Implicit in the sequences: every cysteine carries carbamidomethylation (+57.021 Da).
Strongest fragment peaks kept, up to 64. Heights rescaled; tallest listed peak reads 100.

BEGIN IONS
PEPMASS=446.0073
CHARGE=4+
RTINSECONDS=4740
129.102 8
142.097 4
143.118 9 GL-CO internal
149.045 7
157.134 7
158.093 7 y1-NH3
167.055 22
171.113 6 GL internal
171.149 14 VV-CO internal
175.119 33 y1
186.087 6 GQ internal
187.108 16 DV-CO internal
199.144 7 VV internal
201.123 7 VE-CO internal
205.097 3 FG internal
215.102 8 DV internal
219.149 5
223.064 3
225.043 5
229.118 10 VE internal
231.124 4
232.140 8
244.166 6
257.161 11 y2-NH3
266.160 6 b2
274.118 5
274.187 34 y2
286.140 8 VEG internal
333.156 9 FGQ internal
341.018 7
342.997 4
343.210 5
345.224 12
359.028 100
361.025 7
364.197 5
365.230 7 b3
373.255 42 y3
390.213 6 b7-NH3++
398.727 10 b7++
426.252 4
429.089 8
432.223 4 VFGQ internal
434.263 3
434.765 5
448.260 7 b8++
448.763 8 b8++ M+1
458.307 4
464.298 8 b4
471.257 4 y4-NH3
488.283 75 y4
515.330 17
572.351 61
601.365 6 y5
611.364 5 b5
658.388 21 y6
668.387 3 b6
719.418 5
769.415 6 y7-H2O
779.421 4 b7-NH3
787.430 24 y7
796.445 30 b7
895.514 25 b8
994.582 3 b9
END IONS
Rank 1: KHVVFGQVVEGLDVVR
Confidence: 99%
Calculated monoisotopic mass: 1779.9996 Da; Precursor mass error: +0.3 ppm; Bonds covered: 14 of 15; Protein's organism: Dicentrarchus labrax; Neutral mass: 1780.000 Da; Cleavage: one end was not made by the enzyme

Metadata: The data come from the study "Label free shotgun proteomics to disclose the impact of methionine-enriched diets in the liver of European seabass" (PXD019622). Sample from Dicentrarchus labrax. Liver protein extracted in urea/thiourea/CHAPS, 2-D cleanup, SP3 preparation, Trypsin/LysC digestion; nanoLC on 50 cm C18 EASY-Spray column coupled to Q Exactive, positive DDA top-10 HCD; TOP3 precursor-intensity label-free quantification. Conditions of this sample: material: liver; time: 85 days of feeding. Digestion enzyme: trypsin. The instrument used was Q Exactive.